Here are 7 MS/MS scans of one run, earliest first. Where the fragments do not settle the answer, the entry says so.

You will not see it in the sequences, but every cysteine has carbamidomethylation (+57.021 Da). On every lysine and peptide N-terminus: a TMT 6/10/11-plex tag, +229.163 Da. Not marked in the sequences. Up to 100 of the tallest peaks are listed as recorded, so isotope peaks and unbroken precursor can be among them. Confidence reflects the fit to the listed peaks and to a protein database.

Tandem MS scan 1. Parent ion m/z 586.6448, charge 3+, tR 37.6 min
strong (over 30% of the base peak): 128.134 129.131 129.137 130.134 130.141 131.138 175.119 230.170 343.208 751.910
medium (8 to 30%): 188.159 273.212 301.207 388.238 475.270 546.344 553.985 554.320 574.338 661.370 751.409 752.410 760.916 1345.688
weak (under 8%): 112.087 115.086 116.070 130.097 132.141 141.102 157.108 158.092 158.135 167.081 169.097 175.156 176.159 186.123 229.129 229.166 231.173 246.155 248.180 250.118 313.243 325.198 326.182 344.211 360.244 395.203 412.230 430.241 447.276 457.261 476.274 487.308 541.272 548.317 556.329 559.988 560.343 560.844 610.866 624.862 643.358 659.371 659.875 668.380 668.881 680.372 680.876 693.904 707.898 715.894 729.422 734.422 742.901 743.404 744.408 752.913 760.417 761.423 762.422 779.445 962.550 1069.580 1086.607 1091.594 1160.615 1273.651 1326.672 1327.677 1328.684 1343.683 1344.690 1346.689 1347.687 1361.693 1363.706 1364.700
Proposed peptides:
1) ASSVSTKES[Phospho]PAR, high, 99%
Fragment assignments: y_1 (175.119); y_2 (246.155); y_3 (343.208); b_1 (301.207); b_2 (388.238); b_3 (475.270); b_4 (574.338); b_5 (661.370); b_7²⁺ (560.343); b_8²⁺ (624.862); y_1-H2O (157.108); y_1-NH3 (158.092); y_2-NH3 (229.129); y_3-H2O (325.198); y_3-NH3 (326.182); y_4-H3PO4 (412.230); y_5-H3PO4 (541.272); y_8-H3PO4 (1086.607); y_11-H3PO4²⁺ (680.372); b_3-H2O (457.261); b_4-H2O (556.329); b_5-H2O (643.358); b_9-H3PO4²⁺ (659.371); b_10-H3PO4²⁺ (707.898); a_1 (273.212); a_2 (360.244); a_3 (447.276); a_4 (546.344); precursor-H3PO4³⁺ (553.985); int PA-CO (141.102); int PA (169.097); int KE (487.308); imm(R-NH3) (112.087); cleaved tag (230.170); reporter (128.134); reporter (129.131); reporter (129.137); reporter (130.134); reporter (130.141); reporter (131.138); reporter isotope (132.141); cleaved tag isotope (231.173); y_3 isotope (344.211); b_3 isotope (476.274); precursor-H3PO4³⁺ isotope (554.320); b_7²⁺ isotope (560.844); b_9-H3PO4²⁺ isotope (659.875); y_11-H3PO4²⁺ isotope (680.876)

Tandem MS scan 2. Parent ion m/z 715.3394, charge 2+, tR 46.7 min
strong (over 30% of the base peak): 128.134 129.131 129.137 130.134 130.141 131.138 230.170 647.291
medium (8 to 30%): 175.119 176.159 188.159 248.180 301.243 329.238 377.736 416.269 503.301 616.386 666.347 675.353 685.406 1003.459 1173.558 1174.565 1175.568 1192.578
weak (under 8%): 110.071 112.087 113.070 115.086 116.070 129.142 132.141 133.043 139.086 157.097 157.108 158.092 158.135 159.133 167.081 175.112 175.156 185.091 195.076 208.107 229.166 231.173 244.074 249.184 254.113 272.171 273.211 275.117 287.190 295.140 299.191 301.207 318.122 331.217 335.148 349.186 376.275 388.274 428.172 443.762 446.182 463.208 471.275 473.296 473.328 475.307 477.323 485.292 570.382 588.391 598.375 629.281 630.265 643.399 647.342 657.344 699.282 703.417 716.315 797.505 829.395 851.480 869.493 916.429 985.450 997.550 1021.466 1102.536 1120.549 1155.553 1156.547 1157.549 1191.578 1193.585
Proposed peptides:
1) VSSLS[Phospho]PSQCR, high, 98%
Fragment assignments: y_1 (175.119); y_2 (335.148); y_3 (463.208); y_5 (647.291); b_1 (329.238); b_2 (416.269); b_3 (503.301); b_4 (616.386); y_1-H2O (157.108); y_1-NH3 (158.092); y_2-NH3 (318.122); y_3-NH3 (446.182); y_5-H2O (629.281); y_5-NH3 (630.265); y_7-H3PO4 (829.395); y_8-H3PO4 (916.429); y_9-H3PO4 (1003.459); b_3-H2O (485.292); b_4-H2O (598.375); b_5-H3PO4 (685.406); b_7-H3PO4 (869.493); b_8-H3PO4 (997.550); a_1 (301.243); a_2 (388.274); a_3 (475.307); a_4 (588.391); precursor-H3PO4²⁺ (666.347); imm(R-NH3) (112.087); imm(C(cam)) (133.043); cleaved tag (230.170); reporter (128.134); reporter (129.131); reporter (129.137); reporter (129.142); reporter (130.134); reporter (130.141); reporter (131.138); reporter isotope (132.141); cleaved tag isotope (231.173)

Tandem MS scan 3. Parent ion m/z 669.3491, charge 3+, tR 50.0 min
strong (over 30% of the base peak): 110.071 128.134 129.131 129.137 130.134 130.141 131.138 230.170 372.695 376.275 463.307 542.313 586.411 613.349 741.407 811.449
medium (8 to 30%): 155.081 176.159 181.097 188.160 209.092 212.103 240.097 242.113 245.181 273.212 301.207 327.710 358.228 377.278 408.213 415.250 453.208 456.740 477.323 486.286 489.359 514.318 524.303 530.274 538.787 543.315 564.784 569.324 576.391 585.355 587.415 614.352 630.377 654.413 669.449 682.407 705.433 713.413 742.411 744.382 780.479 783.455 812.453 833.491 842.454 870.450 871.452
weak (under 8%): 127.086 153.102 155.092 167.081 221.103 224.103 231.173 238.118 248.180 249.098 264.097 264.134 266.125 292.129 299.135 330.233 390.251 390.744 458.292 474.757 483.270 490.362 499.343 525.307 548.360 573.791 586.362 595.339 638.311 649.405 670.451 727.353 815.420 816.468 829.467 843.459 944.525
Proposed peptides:
1) AGPSAQEPGSQT[Phospho]PLK, fairly high, 90%
2) AGPSAQEPGS[Phospho]QTPLK, very low, 5%
Fragment assignments (best match): y_1 (376.275); y_2 (489.359); y_2²⁺ (245.181); y_3 (586.411); b_1 (301.207); b_2 (358.228); b_4 (542.313); b_5 (613.349); b_6 (741.407); b_7 (870.450); b_4-H2O (524.303); b_5-H2O (595.339); a_1 (273.212); a_2 (330.233); a_4 (514.318); a_5 (585.355); a_6 (713.413); a_7 (842.454); int GPS-H2O (224.103); int GPS (242.113); cleaved tag (230.170); reporter (128.134); reporter (129.131); reporter (129.137); reporter (130.134); reporter (130.141); reporter (131.138); cleaved tag isotope (231.173); y_1 isotope (377.278); y_2 isotope (490.362); b_4-H2O isotope (525.307); b_4 isotope (543.315); a_5 isotope (586.362); y_3 isotope (587.415); b_5 isotope (614.352); b_6 isotope (742.411); a_7 isotope (843.459); b_7 isotope (871.452)

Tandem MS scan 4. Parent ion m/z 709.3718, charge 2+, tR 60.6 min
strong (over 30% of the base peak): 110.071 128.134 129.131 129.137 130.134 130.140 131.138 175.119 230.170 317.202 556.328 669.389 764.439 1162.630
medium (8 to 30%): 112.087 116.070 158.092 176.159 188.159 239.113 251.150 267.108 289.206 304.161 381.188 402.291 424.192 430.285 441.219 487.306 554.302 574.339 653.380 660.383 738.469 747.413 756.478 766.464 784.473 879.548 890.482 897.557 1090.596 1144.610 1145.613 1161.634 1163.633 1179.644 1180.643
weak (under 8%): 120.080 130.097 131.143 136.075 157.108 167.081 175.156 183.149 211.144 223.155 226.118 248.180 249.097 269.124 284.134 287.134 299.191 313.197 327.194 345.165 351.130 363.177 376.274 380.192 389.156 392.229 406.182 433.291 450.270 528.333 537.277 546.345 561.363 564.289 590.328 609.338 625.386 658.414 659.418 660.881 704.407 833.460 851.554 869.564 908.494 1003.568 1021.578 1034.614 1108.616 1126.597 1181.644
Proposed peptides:
1) SLGS[Phospho]PLLHER, high, 99%
Fragment assignments: y_1 (175.119); y_2 (304.161); y_3 (441.219); y_4 (554.302); y_6 (764.439); b_1 (317.202); b_2 (430.285); b_3 (487.306); y_1-H2O (157.108); y_1-NH3 (158.092); y_2-NH3 (287.134); y_3-NH3 (424.192); y_4-NH3 (537.277); y_6-NH3 (747.413); y_7-H3PO4 (833.460); y_8-H3PO4 (890.482); y_9-H3PO4 (1003.568); b_4-H3PO4 (556.328); b_5-H3PO4 (653.380); b_6-H3PO4 (766.464); b_7-H3PO4 (879.548); a_1 (289.206); a_2 (402.291); precursor-H3PO4²⁺ (660.383); int PL-CO (183.149); int PL (211.144); int LH-CO (223.155); int HE-CO (239.113); int HE-H2O (249.097); int LH (251.150); int HE (267.108); int LHE (380.192); int PLLHE (590.328); imm(H) (110.071); imm(R-NH3) (112.087); cleaved tag (230.170); reporter (128.134); reporter (129.131); reporter (129.137); reporter (130.134); reporter (130.140); reporter (131.138); reporter (131.143); precursor-H3PO4²⁺ isotope (660.881)

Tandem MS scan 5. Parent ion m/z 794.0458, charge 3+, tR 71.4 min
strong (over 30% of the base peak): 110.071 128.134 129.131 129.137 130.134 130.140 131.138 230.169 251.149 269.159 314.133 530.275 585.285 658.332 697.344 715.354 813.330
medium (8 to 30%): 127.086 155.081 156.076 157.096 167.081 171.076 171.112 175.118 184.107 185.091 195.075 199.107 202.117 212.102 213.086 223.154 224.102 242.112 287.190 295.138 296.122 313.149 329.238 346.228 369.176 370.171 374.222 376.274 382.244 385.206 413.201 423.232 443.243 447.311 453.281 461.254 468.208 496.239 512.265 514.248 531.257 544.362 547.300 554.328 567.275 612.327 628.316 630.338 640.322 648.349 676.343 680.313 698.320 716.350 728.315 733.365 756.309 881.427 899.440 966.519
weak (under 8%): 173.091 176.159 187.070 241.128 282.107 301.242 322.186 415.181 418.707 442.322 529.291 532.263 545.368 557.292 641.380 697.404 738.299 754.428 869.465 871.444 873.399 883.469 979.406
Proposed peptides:
1) GSSS[Phospho]QGPSQTSTPTDVTAIHL, very low, 35%
2) GSSSQGPS[Phospho]QTSTPTDVTAIHL, very low, 30%
3) GSS[Phospho]SQGPSQTSTPTDVTAIHL, very low, 15%
4) GSSSQGPSQTST[Phospho]PTDVTAIHL, very low, 10%
Fragment assignments (best match): y_2 (269.159); y_3 (382.244); y_4 (453.281); y_5 (554.328); y_8 (869.465); y_9 (966.519); b_1 (287.190); b_2 (374.222); b_3 (461.254); b_5 (756.309); b_6 (813.330); y_2-H2O (251.149); b_3-H2O (443.243); b_4-H3PO4 (530.275); b_5-H3PO4 (658.332); b_5-H2O (738.299); b_6-H3PO4 (715.354); b_8-H3PO4 (899.440); b_8-H2O (979.406); a_2 (346.228); a_5 (728.315); int GPS-H2O (224.102); int GPS (242.112); int PSQ-H2O (295.138); int PTD-H2O (296.122); int PSQ (313.149); int PTD (314.133); int AIH (322.186); int QGPS (370.171); int PTDV (413.201); int TPTD (415.181); int TAIH (423.232); int PTDVT (514.248); int PTDVTA (585.285); imm(H) (110.071); cleaved tag (230.169); reporter (128.134); reporter (129.131); reporter (129.137); reporter (130.134); reporter (130.140); reporter (131.138)

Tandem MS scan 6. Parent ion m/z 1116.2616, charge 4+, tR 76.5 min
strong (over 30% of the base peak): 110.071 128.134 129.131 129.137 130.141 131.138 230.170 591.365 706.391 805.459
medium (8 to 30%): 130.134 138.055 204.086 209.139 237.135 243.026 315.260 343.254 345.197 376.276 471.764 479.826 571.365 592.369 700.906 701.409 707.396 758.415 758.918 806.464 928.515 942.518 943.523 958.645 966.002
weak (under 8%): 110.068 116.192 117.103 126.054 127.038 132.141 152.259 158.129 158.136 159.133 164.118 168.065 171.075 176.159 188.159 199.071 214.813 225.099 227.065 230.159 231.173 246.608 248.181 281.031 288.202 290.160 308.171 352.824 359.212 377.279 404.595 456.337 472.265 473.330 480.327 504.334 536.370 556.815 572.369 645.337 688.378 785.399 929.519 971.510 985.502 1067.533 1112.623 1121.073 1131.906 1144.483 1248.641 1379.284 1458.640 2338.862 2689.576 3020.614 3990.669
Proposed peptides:
1) ILDELDKDDSTHESLS[Phospho]QES[Phospho]ESEEDGIHVDSQK, very low, 15%
2) ILDELDKDDSTHESLS[Phospho]QESES[Phospho]EEDGIHVDSQK, very low, 15%
3) ILDELDKDDSTHES[Phospho]LSQES[Phospho]ESEEDGIHVDSQK, very low, 15%
4) ILDELDKDDSTHES[Phospho]LSQESES[Phospho]EEDGIHVDSQK, very low, 15%
Fragment assignments (best match): y_1 (376.276); y_2 (504.334); y_3 (591.365); y_4 (706.391); y_5 (805.459); y_6 (942.518); y_6²⁺ (471.764); y_8 (1112.623); y_8²⁺ (556.815); b_1 (343.254); b_2 (456.337); b_3 (571.365); b_6 (928.515); b_8²⁺ (700.906); b_9²⁺ (758.415); b_13²⁺ (985.502); y_4-H2O (688.378); a_1 (315.260); int HV-CO (209.139); int HV (237.135); int GIH (308.171); imm(H) (110.071); cleaved tag (230.170); reporter (128.134); reporter (129.131); reporter (129.137); reporter (130.134); reporter (130.141); reporter (131.138); reporter isotope (132.141); cleaved tag isotope (231.173); y_1 isotope (377.279); y_6²⁺ isotope (472.265); b_3 isotope (572.369); y_3 isotope (592.369); b_8²⁺ isotope (701.409); y_4 isotope (707.396); b_9²⁺ isotope (758.918); y_5 isotope (806.464); b_6 isotope (929.519); y_6 isotope (943.523)

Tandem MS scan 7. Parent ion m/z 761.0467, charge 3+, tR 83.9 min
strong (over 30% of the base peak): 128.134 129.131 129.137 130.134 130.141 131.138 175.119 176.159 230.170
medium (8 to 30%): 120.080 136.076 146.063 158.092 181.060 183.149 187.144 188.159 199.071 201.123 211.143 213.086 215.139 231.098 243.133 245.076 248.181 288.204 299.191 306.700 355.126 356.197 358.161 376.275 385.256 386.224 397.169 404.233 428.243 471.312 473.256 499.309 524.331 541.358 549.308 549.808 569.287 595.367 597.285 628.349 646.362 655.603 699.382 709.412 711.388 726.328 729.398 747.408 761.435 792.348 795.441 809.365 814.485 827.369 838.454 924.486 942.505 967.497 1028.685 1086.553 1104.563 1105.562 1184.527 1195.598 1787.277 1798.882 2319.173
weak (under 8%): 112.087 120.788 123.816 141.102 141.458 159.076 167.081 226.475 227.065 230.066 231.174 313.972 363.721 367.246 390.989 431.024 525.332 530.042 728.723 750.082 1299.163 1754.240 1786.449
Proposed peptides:
1) S[Phospho]SLETLEDIEENAPLRR, fairly high, 90%
2) SS[Phospho]LETLEDIEENAPLRR, very low, 5%
Fragment assignments (best match): y_1 (175.119); y_4 (541.358); y_5²⁺ (306.700); y_6²⁺ (363.721); y_7²⁺ (428.243); y_9²⁺ (549.308); b_1 (397.169); b_3 (597.285); b_4 (726.328); b_5 (827.369); b_8 (1184.527); y_1-NH3 (158.092); y_4-NH3 (524.331); y_5-NH3 (595.367); y_6-NH3 (709.412); y_7-NH3 (838.454); y_8-NH3 (967.497); y_10-NH3 (1195.598); b_2-H3PO4 (386.224); b_3-H3PO4 (499.309); b_4-H3PO4 (628.349); b_5-H3PO4 (729.398); b_5-H2O (809.365); b_8-H3PO4 (1086.553); a_3 (569.287); int LED (358.161); int PLR (367.246); imm(R-NH3) (112.087); cleaved tag (230.170); reporter (128.134); reporter (129.131); reporter (129.137); reporter (130.134); reporter (130.141); reporter (131.138); cleaved tag isotope (231.174); y_4-NH3 isotope (525.332); y_9²⁺ isotope (549.808)

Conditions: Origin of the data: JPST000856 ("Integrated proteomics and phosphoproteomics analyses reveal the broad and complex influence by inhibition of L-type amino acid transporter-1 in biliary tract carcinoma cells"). Material from Homo sapiens was analysed. The sample: strain: KKU-100; material: biliary tract cancer cells; extract: IMAC phosphopeptide enrichment. Peptides were generated by digestion with trypsin. Data acquired on Q Exactive.